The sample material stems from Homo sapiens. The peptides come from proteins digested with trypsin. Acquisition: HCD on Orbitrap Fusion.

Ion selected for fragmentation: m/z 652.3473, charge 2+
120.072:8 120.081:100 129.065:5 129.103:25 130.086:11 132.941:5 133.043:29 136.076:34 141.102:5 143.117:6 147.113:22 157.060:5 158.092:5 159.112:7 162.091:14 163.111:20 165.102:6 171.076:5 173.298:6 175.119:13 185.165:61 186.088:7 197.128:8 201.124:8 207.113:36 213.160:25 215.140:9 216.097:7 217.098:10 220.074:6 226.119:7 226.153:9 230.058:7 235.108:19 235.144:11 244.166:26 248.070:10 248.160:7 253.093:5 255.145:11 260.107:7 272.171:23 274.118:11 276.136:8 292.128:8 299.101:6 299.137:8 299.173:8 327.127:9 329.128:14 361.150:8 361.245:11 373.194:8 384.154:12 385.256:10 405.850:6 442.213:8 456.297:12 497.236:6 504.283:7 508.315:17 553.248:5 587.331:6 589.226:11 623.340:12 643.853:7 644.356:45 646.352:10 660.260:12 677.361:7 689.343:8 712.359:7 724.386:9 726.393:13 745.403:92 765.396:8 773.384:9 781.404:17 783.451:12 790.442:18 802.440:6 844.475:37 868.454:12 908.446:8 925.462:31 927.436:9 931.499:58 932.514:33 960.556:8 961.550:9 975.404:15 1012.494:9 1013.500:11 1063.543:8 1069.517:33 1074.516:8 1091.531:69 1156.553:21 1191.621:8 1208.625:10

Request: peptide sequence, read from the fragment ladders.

The 2+ precursor ion, m/z 652.3473, has neutral mass 1302.680 Da.

The y ladder begins at 19.018 (water plus a proton) and is read from the C-terminus:
y1 175.119: +156.101 = R
y2 272.171: +97.052 = P
y3 385.256: +113.085 = L/I
y4 456.297: +71.041 = A
y5 587.331: +131.034 = M
y6 644.356: +57.025 = G
y7 745.403: +101.047 = T
y8 844.475: +99.072 = V
y9 931.499: +87.024 = S
y10 1091.531: +160.032 = C(+57.02)
What is left from the last y ion to MH+: 212.16 = possibly L/I + V (order not shown)

Series: b; read from: N-terminus; start: a proton (1.007):
b2 213.160: +212.153 = possibly L/I + V (order not shown)
b3 373.194: +160.034 = C(+57.02)

From these steps alone: <gap 212.153>C(cam)SVTGMALPR. Leu and Ile weigh the same, so both are written L.

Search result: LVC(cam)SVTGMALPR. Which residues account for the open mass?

Gap 212.153 -> LV (212.152)
Peptide mass: 1302.679 Da (calculated).

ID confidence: 0.99
Assigned peaks:
133.04: C(cam) immonium
158.09: y1-NH3
175.12: y1
185.17: a2
213.16: b2
255.15: y2-NH3
260.11: int. GMA
272.17: y2
373.19: b3
385.26: y3
442.21: b4-H2O
456.30: y4
587.33: y5
644.36: y6
745.40: y7
844.48: y8
931.50: y9
1074.52: y10-NH3
1091.53: y10